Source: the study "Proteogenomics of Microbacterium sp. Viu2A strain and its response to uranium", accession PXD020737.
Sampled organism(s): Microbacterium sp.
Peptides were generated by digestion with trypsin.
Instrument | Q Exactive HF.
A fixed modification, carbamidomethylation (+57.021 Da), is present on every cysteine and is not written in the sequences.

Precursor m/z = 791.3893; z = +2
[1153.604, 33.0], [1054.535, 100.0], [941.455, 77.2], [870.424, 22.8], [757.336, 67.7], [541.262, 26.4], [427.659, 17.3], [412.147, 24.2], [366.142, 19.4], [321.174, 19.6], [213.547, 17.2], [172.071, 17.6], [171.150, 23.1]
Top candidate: AGNGEVIAISEGYSSK (prob. 90%)
Modifications: none; Elemental formula: C67H108N18O26; Calculated mass: 1580.7682 Da; Share of listed intensity explained: 83%; Measured neutral mass: 1580.764 Da
Annotated peaks: 172.071 internal GN, 321.174 y3, 412.147 b5-17, 541.262 y5, 757.336 y7, 870.424 y8, 941.455 y9, 1054.535 y10, 1153.604 y11